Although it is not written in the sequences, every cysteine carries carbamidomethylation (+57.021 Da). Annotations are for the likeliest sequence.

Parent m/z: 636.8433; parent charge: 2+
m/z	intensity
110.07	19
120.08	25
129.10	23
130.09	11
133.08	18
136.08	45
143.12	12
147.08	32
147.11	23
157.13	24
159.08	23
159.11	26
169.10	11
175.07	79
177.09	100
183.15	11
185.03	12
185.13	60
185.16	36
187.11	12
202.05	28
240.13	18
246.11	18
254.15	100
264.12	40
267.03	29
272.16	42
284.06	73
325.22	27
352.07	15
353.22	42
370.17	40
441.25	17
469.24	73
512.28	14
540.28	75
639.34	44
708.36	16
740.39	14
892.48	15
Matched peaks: {"y2 +SA": 177.09, "y3 +S": 264.12, "b2 +LA": 185.13, "b3 +S": 272.16, "b9": 740.39, "y2-H2O": 159.08, "y3-H2O": 246.11, "b3-H2O": 254.15, "b4-H2O": 353.22, "b11-H2O": 892.48, "a2": 157.13, "internal PSGGA": 370.17, "internal PSGGAV": 469.24}
Hits:
1. LASVPSGGAVAVSSA (prob. 0.90)
Mods: none
Calculated monoisotopic mass: 1271.6721 Da
Mass error: -0.1 ppm
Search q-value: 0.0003
Source protein: Large ribosomal subunit protein P2 (rplp2b, A7E2K4)
Residues: 62-76
Organism: Danio rerio
Measured neutral mass: 1271.672 Da
Cleavage: one end was not made by the enzyme
Residues whose order the peaks leave open: L1-A2, V4-A9, V10-V12, S14-A15

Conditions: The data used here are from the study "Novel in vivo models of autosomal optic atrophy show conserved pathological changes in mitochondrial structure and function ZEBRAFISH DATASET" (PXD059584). The sample originates from Danio rerio. Recorded for this sample: material: larval heads. Protease: trypsin. Run on Q Exactive. Multiply charged fragments may be listed at their singly charged m/z, since the data were charge-deconvoluted.